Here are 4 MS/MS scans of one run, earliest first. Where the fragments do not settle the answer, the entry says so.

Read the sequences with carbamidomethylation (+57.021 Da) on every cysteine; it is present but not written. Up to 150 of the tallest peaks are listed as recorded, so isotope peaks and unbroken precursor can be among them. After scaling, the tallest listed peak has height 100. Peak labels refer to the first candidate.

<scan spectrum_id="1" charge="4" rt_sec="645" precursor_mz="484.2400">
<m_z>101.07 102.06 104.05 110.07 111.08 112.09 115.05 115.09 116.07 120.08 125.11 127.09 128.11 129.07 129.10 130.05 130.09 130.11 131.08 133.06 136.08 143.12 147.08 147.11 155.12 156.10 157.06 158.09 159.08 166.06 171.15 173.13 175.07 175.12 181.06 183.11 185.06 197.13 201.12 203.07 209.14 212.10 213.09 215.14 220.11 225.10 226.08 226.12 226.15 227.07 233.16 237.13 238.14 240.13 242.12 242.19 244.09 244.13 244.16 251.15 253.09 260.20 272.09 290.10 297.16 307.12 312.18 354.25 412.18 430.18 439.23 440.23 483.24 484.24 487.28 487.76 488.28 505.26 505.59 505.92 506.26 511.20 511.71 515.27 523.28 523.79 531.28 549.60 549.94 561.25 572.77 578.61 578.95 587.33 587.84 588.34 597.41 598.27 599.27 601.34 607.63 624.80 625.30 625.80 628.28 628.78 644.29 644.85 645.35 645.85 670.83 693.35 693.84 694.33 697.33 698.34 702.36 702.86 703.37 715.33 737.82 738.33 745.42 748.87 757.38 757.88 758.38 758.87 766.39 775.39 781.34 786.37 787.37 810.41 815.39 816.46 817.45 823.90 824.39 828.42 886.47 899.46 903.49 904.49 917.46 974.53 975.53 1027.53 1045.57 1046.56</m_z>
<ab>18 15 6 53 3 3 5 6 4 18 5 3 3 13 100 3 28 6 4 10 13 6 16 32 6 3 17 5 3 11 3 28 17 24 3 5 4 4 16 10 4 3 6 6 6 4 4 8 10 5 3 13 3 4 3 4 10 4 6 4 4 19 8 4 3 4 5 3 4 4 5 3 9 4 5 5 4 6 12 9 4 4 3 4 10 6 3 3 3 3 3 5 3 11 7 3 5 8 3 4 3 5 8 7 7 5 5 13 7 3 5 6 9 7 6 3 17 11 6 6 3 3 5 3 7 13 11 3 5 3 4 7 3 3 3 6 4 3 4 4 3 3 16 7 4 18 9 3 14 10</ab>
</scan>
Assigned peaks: {"147.11": "y1+ +K", "260.20": "y2+ +L", "745.42": "y6+", "816.46": "y7+ +A", "903.49": "y8+ +S", "974.53": "y9+ +A", "487.76": "y9++", "1045.57": "y10+ +A", "523.28": "y10++", "587.33": "y11++ +K", "644.85": "y12++ +D", "702.36": "y13++ +N[+0.9840]", "766.39": "y14++ +Q", "823.90": "y15++ +D", "549.60": "y15+++", "578.61": "y16+++ +S", "607.63": "y17+++ +S", "201.12": "b2+ +LS", "129.10": "y1-H2O+", "130.09": "y1-NH3+", "242.19": "y2-H2O+", "886.47": "y8-NH3+", "693.84": "y13-NH3++", "757.38": "y14-H2O++", "757.88": "y14-NH3++", "815.39": "y15-NH3++", "183.11": "b2-H2O+", "173.13": "a2+", "484.24": "p++++", "272.09": "internal-SSD-H2O", "290.10": "internal-SSD", "101.07": "imm. Q", "102.06": "imm. E", "112.09": "imm. R-NH3", "130.11": "y1-H2O+ iso1", "523.79": "y10++ iso1", "578.95": "y16+++ iso1", "587.84": "y11++ iso1", "588.34": "y11++ iso2", "645.35": "y12++ iso1", "645.85": "y12++ iso2", "702.86": "y13++ iso1", "758.38": "y14-NH3++ iso1", "758.87": "y14-NH3++ iso2", "824.39": "y15++ iso1", "904.49": "y8+ iso1", "975.53": "y9+ iso1", "1046.56": "y10+ iso1"}
Ranking: {"LSSDQN[+0.9840]DKAASAAREELK": 0.95}

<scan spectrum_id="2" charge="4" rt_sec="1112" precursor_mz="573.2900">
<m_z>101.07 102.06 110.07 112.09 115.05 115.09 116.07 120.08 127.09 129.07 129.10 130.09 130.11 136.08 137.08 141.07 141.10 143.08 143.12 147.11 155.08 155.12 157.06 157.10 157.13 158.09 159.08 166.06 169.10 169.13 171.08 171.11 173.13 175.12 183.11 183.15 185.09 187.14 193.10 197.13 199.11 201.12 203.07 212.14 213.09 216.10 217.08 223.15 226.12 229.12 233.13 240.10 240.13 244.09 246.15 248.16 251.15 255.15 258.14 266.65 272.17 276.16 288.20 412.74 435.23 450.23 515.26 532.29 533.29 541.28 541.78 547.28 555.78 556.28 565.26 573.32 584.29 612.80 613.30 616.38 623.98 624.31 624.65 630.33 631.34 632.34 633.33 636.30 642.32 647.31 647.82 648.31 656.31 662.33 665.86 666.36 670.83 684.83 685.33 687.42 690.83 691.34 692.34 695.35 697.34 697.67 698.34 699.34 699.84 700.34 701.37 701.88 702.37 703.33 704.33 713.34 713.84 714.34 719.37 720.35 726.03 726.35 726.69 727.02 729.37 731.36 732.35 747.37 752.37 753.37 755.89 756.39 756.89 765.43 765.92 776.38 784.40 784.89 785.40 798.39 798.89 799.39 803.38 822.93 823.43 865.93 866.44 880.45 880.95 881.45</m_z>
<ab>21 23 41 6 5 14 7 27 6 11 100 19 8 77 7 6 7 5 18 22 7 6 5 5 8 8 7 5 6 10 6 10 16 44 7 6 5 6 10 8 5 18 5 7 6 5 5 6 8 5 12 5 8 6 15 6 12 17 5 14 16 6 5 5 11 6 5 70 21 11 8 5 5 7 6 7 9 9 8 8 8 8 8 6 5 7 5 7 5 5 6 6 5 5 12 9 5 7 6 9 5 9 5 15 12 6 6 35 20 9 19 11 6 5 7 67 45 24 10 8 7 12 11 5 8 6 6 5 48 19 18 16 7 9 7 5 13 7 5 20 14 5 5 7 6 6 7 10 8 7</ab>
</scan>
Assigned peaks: {"175.12": "y1+ +R", "246.15": "y2+ +A", "616.38": "y5+ +LKE", "630.33": "y11++", "665.86": "y12++ +A", "701.37": "y13++ +A", "765.43": "y14++ +K", "822.93": "y15++ +D", "726.03": "y20+++", "201.12": "b2+ +LS", "158.09": "y1-NH3+", "183.11": "b2-H2O+", "699.34": "b14-H2O++", "173.13": "a2+", "101.07": "imm. Q", "102.06": "imm. E", "112.09": "imm. R-NH3", "666.36": "y12++ iso1", "699.84": "b14-H2O++ iso1", "700.34": "b14-H2O++ iso2", "701.88": "y13++ iso1", "702.37": "y13++ iso2", "765.92": "y14++ iso1", "823.43": "y15++ iso1"}
Ranking: {"LSSDQNDKAASAAREELKEAR as its M+1 isotope": 0.50, "LSSDQN[+0.9840]DKAASAAREELKEAR": 0.35}

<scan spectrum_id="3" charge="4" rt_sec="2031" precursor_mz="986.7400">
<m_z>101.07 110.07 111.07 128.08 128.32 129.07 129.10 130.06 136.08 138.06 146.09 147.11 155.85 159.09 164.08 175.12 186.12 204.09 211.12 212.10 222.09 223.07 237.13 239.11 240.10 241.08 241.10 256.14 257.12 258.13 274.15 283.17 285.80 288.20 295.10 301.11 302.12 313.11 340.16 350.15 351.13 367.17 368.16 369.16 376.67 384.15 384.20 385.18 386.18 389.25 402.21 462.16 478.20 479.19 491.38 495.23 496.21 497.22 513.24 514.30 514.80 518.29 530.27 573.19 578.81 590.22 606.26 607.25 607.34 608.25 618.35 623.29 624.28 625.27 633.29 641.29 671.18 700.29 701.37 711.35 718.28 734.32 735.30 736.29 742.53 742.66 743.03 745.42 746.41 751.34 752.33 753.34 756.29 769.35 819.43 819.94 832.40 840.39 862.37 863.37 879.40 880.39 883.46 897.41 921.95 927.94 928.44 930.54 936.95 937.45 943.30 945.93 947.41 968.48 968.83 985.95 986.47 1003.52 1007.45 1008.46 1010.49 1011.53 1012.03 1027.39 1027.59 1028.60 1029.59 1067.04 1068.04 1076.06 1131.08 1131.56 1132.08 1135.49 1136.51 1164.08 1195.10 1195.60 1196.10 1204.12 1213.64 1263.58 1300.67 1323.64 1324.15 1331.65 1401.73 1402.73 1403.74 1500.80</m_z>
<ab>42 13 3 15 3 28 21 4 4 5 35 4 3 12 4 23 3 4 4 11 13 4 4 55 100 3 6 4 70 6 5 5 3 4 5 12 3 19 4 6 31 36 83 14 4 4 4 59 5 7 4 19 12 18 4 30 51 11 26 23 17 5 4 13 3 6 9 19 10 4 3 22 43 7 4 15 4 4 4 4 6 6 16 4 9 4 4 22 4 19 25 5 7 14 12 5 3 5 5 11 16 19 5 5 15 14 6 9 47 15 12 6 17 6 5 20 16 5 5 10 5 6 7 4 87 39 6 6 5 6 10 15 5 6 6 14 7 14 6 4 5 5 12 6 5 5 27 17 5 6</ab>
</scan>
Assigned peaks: {"175.12": "y1+ +R", "288.20": "y2+ +L", "389.25": "y3+ +T", "518.29": "y4+ +E", "745.42": "y6+ +QV", "930.54": "y8+ +GK", "1027.59": "y9+ +P", "514.30": "y9++", "607.34": "y10++ +W", "1300.67": "y11+ +S", "1401.73": "y12+ +T", "701.37": "y12++", "1500.80": "y13+ +V", "819.43": "y14++ +H", "883.46": "y15++ +Q", "1011.53": "y17++ +QQ", "1331.65": "y22++", "257.12": "b2+ +QQ", "385.18": "b3+ +Q", "513.24": "b4+ +Q", "641.29": "b5+ +Q", "769.35": "b6+ +Q", "897.41": "b7+ +Q", "186.12": "y3-H2O++", "1067.04": "y18-NH3++", "1131.08": "y19-NH3++", "1195.10": "y20-NH3++", "239.11": "b2-H2O+", "240.10": "b2-NH3+", "367.17": "b3-H2O+", "368.16": "b3-NH3+", "495.23": "b4-H2O+", "496.21": "b4-NH3+", "623.29": "b5-H2O+", "624.28": "b5-NH3+", "751.34": "b6-H2O+", "752.33": "b6-NH3+", "879.40": "b7-H2O+", "880.39": "b7-NH3+", "1007.45": "b8-H2O+", "1008.46": "b8-NH3+", "1136.51": "b9-NH3+", "1263.58": "b10-H2O+", "101.07": "a1+", "237.13": "internal-HV", "283.17": "internal-PGK", "110.07": "imm. H", "159.09": "imm. W", "111.07": "imm. H iso1", "241.10": "b2-NH3+ iso1", "258.13": "b2+ iso1", "369.16": "b3-NH3+ iso1", "386.18": "b3+ iso1", "497.22": "b4-NH3+ iso1", "753.34": "b6-NH3+ iso1", "1012.03": "y17++ iso1", "1028.60": "y9+ iso1", "1195.60": "y20-NH3++ iso1", "1196.10": "y20-NH3++ iso2", "1402.73": "y12+ iso1", "1403.74": "y12+ iso2"}
Ranking: {"QQQQQQQQQQQQQQQQQQHVTSWPGKQVETLR as its M+1 isotope": 0.85}

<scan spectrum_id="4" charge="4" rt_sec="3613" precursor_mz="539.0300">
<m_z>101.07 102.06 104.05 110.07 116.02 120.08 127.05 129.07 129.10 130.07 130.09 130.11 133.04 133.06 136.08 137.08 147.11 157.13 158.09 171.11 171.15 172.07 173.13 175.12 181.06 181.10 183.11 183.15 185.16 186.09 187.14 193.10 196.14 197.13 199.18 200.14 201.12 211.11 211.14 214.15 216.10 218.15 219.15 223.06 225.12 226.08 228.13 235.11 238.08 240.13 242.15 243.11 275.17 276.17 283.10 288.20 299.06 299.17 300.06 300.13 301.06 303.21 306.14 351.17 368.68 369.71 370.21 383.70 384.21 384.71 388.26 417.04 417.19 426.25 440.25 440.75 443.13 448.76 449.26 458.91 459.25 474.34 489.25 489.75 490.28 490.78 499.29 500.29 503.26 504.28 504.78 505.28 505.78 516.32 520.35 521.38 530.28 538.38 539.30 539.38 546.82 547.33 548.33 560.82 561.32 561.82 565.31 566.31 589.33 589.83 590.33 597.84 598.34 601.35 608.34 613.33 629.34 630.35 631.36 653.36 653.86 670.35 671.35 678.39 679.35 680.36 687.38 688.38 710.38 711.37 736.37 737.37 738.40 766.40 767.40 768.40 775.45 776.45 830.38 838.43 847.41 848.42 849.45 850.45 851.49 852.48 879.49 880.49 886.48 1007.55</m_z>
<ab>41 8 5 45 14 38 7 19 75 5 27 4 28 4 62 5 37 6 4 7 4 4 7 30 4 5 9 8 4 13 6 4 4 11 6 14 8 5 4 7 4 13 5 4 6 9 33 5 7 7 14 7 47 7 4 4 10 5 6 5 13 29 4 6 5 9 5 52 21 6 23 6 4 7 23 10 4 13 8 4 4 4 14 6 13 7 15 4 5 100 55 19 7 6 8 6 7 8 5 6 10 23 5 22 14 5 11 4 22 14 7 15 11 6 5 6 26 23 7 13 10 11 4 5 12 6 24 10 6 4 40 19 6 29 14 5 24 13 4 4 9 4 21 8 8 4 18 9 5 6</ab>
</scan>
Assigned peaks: {"147.11": "y1+ +K", "218.15": "y2+ +A", "275.17": "y3+ +G", "388.26": "y4+ +I", "687.38": "y7+ +GNQ", "847.41": "y8+ +C", "417.19": "b3+ +MRE", "530.28": "b4+ +I", "629.34": "b5+ +V", "766.40": "b6+ +H", "383.70": "b6++", "879.49": "b7+ +I", "440.25": "b7++", "1007.55": "b8+ +Q", "504.28": "b8++", "560.82": "b9++ +I", "589.33": "b10++ +G", "653.36": "b11++ +Q", "489.25": "b12+++ +C", "129.10": "y1-H2O+", "130.09": "y1-NH3+", "200.14": "y2-H2O+", "201.12": "y2-NH3+", "499.29": "y5-NH3+", "613.33": "y6-NH3+", "670.35": "y7-NH3+", "830.38": "y8-NH3+", "601.35": "a5+", "851.49": "a7+", "129.07": "internal-GA", "158.09": "internal-GQ-CO", "171.11": "internal-IG", "172.07": "internal-GN", "186.09": "internal-GQ", "214.15": "internal-IQ-CO", "242.15": "internal-IQ", "243.11": "internal-NQ", "299.17": "internal-QIG", "300.13": "internal-GNQ", "370.21": "internal-QIGA", "101.07": "imm. Q", "102.06": "imm. E", "104.05": "imm. M", "110.07": "imm. H", "133.04": "imm. C(cam)", "130.11": "y1-H2O+ iso1", "276.17": "y3+ iso1", "384.21": "b6++ iso1", "384.71": "b6++ iso2", "440.75": "b7++ iso1", "500.29": "y5-NH3+ iso1", "504.78": "b8++ iso1", "505.28": "b8++ iso2", "505.78": "b8++ iso3", "561.32": "b9++ iso1", "589.83": "b10++ iso1", "590.33": "b10++ iso2", "653.86": "b11++ iso1", "671.35": "y7-NH3+ iso1", "688.38": "y7+ iso1", "767.40": "b6+ iso1", "768.40": "b6+ iso2", "848.42": "y8+ iso1", "880.49": "b7+ iso1"}
Ranking: {"MREIVHIQIGQCGNQIGAK as its M+1 isotope": 0.50, "MREIVHIQIGQ[+0.9840]CGNQIGAK": 0.40}
The 1 Da shift has two readings: isotope or deamidation.

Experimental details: Taxon: Homo sapiens. Digestion: trypsin. Fragmentation | HCD.